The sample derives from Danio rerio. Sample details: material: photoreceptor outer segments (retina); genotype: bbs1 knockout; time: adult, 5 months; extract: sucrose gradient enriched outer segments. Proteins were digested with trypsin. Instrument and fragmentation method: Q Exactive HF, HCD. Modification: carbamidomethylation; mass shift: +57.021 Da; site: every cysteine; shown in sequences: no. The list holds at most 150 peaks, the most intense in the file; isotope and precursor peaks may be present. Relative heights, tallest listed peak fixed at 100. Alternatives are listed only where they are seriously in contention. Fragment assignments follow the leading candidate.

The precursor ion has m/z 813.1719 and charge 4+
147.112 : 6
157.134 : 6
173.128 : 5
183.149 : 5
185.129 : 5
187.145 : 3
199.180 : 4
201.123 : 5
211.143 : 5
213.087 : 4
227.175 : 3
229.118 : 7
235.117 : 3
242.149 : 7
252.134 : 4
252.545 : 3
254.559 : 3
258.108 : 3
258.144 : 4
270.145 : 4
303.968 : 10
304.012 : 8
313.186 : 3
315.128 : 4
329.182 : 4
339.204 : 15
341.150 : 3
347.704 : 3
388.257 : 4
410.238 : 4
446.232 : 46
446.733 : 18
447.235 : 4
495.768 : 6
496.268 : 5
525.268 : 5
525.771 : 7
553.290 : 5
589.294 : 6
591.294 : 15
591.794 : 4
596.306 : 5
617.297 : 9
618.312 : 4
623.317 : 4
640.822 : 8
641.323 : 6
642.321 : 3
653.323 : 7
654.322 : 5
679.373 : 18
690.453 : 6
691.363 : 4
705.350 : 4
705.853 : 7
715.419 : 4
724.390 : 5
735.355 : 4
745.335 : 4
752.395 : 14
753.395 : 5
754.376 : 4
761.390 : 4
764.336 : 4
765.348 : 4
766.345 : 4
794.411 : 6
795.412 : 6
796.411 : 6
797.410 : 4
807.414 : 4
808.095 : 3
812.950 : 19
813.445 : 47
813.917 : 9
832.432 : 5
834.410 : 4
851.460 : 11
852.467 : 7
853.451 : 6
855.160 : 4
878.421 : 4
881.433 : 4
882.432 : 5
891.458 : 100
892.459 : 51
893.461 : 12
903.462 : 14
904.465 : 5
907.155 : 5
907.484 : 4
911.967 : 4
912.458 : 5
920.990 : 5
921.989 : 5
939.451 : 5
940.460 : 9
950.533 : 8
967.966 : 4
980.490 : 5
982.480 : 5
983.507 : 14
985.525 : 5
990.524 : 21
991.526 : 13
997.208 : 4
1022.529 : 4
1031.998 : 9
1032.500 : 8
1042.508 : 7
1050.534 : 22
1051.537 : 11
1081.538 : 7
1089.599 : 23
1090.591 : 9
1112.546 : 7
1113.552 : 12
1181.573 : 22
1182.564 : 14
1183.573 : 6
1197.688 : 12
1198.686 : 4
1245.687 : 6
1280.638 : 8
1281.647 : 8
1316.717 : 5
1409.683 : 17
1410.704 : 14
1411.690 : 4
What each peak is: 891.46: y8; 892.46: y8 iso1; 446.23: y8^2; 1089.60: y10; 1181.57: b11; 1050.53: b10; 990.52: y9; 679.37: y6; 446.73: y8^2 iso1; 1409.68: b13; 591.29: b11^2; 339.20: int PIQ; 903.46: b9; 991.53: y9 iso1; 893.46: y8 iso2; 1051.54: b10 iso1; 617.30: int PDAGYL; 1280.64: b12; 1281.65: b12 iso1; 640.82: b12^2; 525.77: b10^2; 705.85: b13^2 iso1; 242.15: int LQ; 229.12: int VE; 495.77: y9^2; 157.13: a2; 641.32: b12^2 iso1; 1245.69: y12; 794.41: y7; 795.41: y30^4; 147.11: y1; 183.15: int PI-CO; 1316.72: y13; 496.27: y9^2 iso1; 525.27: b5; 211.14: int PI; 201.12: int VE-CO; 920.99: y18^2; 596.31: int PIQGEA; 904.47: b9 iso1; 985.53: y19^2; 832.43: b8; 185.13: b2; 705.35: b13^2; 315.13: int QGE; 213.09: int DP; 388.26: y3; 1022.53: y29^3; 591.79: b11^2 iso1; 807.41: y16-NH3^2; 447.24: y8^2 iso2; 258.14: y2-NH3; 761.39: b7; 258.11: int GEA; 313.19: b3; 235.12: int PH
Peptide: ALQDPHVAAFMVEPIQGEAGVVVPDAGYLQK, 0.99
Modified residues: none; Theoretical neutral mass: 3248.6540 Da; Precursor mass error: +1.4 ppm; Explained intensity: 57%; Backbone bonds with an ion: 20 of 30; Protein: Ornithine aminotransferase, mitochondrial isoform X1 (oat, A0AC58GW67); Species: Danio rerio; Neutral mass: 3248.658 Da; Order taken from the database: D4-P5, H6-V7, P14-E18, G20-V21, A26-Y28, L29-Q30